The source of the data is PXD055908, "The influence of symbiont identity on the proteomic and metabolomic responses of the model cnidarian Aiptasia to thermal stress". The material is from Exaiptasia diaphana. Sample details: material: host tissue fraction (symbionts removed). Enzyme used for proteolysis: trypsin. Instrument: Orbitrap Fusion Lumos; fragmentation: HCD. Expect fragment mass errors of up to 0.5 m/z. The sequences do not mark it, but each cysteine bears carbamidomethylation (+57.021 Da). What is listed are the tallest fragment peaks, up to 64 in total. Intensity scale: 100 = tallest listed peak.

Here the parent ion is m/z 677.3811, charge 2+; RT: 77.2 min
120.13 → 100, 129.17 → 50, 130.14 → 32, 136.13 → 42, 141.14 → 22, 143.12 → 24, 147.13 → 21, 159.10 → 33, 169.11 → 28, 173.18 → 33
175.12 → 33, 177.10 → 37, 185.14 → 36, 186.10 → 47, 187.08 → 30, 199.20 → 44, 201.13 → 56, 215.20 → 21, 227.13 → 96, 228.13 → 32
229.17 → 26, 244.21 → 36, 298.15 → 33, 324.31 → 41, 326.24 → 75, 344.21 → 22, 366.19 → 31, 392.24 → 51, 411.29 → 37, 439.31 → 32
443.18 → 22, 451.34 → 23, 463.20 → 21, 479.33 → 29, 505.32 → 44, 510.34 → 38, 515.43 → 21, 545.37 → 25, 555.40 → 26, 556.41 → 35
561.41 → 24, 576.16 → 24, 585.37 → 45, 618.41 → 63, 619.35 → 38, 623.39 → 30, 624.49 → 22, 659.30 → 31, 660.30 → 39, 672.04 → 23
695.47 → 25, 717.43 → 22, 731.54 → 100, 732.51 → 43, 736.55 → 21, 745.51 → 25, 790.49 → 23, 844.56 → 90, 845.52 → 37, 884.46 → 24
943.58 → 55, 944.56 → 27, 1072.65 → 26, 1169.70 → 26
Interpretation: [+42.0106]-AAPEVIIILGCR
Reliability: near certain
Next best: none close
PTMs: acetylation on the N-terminus
Elemental formula: C60H104N16O17S
Calculated mass: 1352.7486 Da
Share of listed intensity explained: 35%
Bond coverage: 9 of 11
Species: Exaiptasia diaphana
Stretches of unproven order: A1-A2, G10-C11
Fragment assignments: y6 731.54; y7 844.56; y5 618.41; y8 943.58; y3 392.24; y10^2+ 585.37; y4 505.32; y6 isotope 732.51; b5 510.34; y7 isotope 845.52; b4 411.29; b2 185.14; y1 175.12; y6^2+ 366.19; b6 623.39; y8 isotope 944.56; y10 1169.70; y9 1072.65; b7 736.55